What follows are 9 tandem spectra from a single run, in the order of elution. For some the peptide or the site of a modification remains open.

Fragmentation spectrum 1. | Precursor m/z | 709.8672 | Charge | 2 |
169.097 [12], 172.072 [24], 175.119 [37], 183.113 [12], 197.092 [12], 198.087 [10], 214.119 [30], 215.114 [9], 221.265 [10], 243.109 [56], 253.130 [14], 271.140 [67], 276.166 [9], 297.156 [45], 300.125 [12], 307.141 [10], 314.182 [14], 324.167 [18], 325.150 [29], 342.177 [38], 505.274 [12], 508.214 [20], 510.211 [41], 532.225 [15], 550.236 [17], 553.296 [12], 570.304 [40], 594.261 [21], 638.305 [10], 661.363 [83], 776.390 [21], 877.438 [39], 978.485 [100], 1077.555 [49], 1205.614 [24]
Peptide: VNGAVTTDGVQTTR
How sure: 75%
Observed mass: 1417.720 Da
Fragment annotation:
172.07	internal-NG
175.12	y1
197.09	b2-NH3
214.12	b2
243.11	internal-NGA
253.13	b3-H2O
271.14	b3
276.17	y2
314.18	a4
324.17	b4-H2O
325.15	b4-NH3
342.18	b4
505.27	y4
661.36	y6
776.39	y7
877.44	y8
978.49	y9
1077.56	y10
1205.61	y12

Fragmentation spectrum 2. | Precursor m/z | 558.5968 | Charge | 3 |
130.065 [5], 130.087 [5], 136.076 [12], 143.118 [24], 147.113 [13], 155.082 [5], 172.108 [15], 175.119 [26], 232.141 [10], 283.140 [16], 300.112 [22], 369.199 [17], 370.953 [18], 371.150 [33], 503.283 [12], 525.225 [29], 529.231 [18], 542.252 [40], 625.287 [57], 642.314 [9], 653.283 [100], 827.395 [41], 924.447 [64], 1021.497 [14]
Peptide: C(pyrocam)RAPGQPPGGALC(cam)HGR
How sure: 75%
Observed mass: 1672.769 Da
Fragment annotation:
155.08	internal-PG
175.12	y1
232.14	y2
283.14	internal-PGQ
300.11	b2
369.20	y3
371.15	b3
525.23	b5
529.23	y4
625.29	y5-NH3
642.31	y5
653.28	b6
827.40	y8
924.45	y9
1021.50	y10

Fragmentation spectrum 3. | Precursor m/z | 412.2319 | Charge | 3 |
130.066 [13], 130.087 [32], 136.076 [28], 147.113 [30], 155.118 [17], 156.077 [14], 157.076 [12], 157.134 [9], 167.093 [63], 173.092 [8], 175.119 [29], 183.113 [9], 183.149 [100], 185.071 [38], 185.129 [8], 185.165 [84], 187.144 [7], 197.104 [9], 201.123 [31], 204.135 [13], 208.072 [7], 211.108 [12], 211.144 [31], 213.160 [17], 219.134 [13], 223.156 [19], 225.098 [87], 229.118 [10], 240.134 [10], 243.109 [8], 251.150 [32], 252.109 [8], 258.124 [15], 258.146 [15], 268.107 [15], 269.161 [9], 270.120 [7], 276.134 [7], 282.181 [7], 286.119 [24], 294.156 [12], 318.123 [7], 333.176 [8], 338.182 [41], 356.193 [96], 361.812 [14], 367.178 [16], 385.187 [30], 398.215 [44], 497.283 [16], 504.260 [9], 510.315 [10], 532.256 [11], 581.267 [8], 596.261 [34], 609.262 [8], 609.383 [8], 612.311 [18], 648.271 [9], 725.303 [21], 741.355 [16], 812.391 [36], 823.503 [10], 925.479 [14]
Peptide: LVPLAEDVH(cam)GK
How sure: 75%
Observed mass: 1233.674 Da
Fragment annotation:
130.09	y1-NH3
147.11	y1
185.17	a2
204.14	y2
213.16	b2
282.18	internal-PLA
398.22	y3
497.28	y4
612.31	y5
741.36	y6
812.39	y7
925.48	y8

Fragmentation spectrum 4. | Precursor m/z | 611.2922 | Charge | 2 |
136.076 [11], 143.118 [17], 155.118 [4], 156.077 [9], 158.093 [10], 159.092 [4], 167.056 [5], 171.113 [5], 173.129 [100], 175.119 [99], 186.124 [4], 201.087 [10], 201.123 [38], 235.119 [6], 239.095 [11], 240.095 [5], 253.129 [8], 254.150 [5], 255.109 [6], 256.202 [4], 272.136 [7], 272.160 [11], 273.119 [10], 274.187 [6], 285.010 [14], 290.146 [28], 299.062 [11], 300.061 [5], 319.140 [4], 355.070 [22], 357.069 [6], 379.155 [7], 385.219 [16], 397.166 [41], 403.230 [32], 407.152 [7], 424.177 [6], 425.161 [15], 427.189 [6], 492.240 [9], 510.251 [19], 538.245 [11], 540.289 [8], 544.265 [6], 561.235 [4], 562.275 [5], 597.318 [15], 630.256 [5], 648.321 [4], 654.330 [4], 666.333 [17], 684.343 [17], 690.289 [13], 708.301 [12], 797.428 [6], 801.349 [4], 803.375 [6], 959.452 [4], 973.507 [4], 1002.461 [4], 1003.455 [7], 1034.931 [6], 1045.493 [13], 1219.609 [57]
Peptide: SLAELSGHLDR and an aluminium ion in place of three protons (+23.958 Da), position not fixed by the fragments
How sure: 90%
Taxon: Equus caballus
Observed mass: 1220.570 Da
Fragment annotation:
158.09	y1-NH3
173.13	a2
175.12	y1
201.12	b2
254.15	b3-H2O
272.14	y2-H2O
272.16	b3
273.12	y2-NH3
290.15	y2
385.22	y3-H2O
397.17	a4
403.23	y3
407.15	b4-H2O
425.16	b4
510.25	a5
538.25	b5
540.29	y4
666.33	y6-H2O
684.34	y6
797.43	y7
801.35	b8-H2O
1003.46	y9-H2O

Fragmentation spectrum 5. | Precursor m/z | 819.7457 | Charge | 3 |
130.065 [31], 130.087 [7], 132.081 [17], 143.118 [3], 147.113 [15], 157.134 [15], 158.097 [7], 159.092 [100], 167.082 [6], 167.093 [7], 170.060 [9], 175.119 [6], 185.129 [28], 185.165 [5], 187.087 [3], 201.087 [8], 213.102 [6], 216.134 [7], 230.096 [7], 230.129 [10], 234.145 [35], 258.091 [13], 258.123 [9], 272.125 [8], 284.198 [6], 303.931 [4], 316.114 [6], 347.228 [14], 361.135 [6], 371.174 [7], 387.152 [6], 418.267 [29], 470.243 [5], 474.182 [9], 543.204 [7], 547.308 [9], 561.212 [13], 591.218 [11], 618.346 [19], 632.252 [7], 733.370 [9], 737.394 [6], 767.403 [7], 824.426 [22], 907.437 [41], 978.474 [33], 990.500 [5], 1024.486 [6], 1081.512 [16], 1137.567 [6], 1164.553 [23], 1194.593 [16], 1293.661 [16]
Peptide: LAVTTH(cam)GSPC(cam)LVWASSDAEALSK
How sure: 70%
Observed mass: 2456.215 Da
Fragment annotation:
130.09	y1-NH3
147.11	y1
157.13	a2
159.09	immonium W
185.13	b2
201.09	internal-AE
216.13	y2-H2O
230.10	internal-PC(cam)-CO
230.13	internal-WA-CO
234.15	y2
258.09	internal-PC(cam)
258.12	internal-WA
272.13	internal-AEA
284.20	b3
316.11	internal-DAE
347.23	y3
361.14	internal-ASSD
371.17	internal-PC(cam)L
387.15	internal-DAEA
418.27	y4
470.24	internal-PC(cam)LV
547.31	y5
618.35	y6
733.37	y7
737.39	b7
824.43	b8
907.44	y9
978.47	y10
1081.51	b10
1164.55	y11
1194.59	b11
1293.66	b12

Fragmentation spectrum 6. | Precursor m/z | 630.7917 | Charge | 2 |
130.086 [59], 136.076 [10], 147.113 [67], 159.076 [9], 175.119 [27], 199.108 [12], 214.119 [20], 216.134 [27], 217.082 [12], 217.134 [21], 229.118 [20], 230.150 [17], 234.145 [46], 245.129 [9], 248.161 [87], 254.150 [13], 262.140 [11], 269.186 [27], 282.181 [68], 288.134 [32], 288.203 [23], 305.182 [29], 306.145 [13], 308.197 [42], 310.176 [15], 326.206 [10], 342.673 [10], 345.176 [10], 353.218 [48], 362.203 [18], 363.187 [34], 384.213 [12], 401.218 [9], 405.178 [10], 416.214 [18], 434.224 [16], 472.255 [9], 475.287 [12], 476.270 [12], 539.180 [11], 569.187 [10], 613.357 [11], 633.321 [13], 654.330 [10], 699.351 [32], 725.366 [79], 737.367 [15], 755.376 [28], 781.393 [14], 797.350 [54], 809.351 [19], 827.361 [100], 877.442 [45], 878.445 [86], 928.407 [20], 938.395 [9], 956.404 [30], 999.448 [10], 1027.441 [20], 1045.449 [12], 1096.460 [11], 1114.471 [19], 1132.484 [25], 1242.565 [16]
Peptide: ASFLAAIDEASK and a calcium ion in place of two protons (+37.947 Da), position not fixed by the fragments
How sure: 90%
Taxon: Equus caballus
Observed mass: 1259.569 Da
Fragment annotation:
130.09	y1-NH3
147.11	y1
159.08	b2
216.13	y2-H2O
234.15	y2
288.13	b3-H2O
305.18	y3
306.15	b3
401.22	b4-H2O
416.21	y4-H2O
434.22	y4
472.26	b5-H2O
569.19	y5-H2O
809.35	b8-H2O
827.36	b8
928.41	a9
938.40	b9-H2O
956.40	b9
999.45	a10
1027.44	b10
1096.46	b11-H2O
1114.47	b11

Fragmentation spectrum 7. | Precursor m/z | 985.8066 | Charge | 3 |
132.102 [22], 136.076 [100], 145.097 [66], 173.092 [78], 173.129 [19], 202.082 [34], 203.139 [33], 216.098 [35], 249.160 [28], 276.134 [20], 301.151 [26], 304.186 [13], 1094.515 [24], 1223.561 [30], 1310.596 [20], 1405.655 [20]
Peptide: NSVNELSHNVESISQSSSSNFQYITAL
How sure: 90%
Chemical formula: C125H195N35O48
Explained intensity: 92%
Cleavages seen: 8 of 26
Taxon: Equus caballus
Observed mass: 2954.398 Da
Cleavage: one end was not made by the enzyme
Fragment annotation:
132.10	y1
136.08	immonium Y
145.10	internal-TA-CO
173.09	internal-TA
202.08	b2
203.14	y2
216.10	internal-SQ
276.13	internal-FQ
301.15	b3
304.19	y3
1094.52	b10
1223.56	b11
1310.60	b12
1405.66	b13-H2O

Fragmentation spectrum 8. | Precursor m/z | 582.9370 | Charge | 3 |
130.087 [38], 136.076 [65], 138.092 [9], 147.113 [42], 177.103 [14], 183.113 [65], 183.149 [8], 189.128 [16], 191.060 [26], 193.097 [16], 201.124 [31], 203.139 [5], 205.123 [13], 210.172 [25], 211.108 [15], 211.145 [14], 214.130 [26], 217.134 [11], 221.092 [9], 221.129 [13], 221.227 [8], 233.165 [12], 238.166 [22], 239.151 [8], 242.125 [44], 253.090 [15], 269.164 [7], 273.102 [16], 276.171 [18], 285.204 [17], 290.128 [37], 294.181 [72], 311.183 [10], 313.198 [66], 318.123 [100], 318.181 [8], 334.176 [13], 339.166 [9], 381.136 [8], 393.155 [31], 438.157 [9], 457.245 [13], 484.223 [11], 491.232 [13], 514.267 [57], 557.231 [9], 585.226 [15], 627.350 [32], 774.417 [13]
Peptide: EVQGFESATFLGYFK with an aluminium ion in place of three protons (+23.958 Da); the site is not settled
How sure: 90%
Observed mass: 1745.789 Da
Fragment annotation:
130.09	y1-NH3
136.08	immonium Y
147.11	y1
276.17	y2-H2O
294.18	y2
318.18	internal-FLG
334.18	internal-LGY
381.14	b3
438.16	b4
457.25	y3
514.27	y4
557.23	a5
585.23	b5
627.35	y5
774.42	y6

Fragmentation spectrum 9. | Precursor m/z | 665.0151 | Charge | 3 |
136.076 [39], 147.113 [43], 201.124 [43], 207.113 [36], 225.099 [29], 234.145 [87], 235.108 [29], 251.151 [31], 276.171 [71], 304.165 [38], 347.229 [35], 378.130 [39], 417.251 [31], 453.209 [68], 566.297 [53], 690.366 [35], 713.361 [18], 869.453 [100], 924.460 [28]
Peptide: (cam)-VFLHSLDISSFDDLISK
How sure: 75%
Observed mass: 1992.023 Da
Fragment annotation:
147.11	y1
201.12	internal-SL
207.11	internal-SF-CO
225.10	internal-HS
234.15	y2
235.11	internal-SF
251.15	internal-LH
276.17	a2
304.17	b2
347.23	y3
378.13	internal-FDD
417.25	b3
453.21	internal-HSLD
690.37	y6
869.45	b7
924.46	y8

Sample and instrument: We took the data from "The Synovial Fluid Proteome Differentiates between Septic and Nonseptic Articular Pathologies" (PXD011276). The material is from Equus caballus. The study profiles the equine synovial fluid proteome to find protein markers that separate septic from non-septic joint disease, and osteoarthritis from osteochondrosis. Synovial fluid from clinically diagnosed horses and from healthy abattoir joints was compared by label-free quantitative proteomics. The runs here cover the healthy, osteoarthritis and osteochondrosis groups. Enzyme: trypsin. The instrument used was Q Exactive.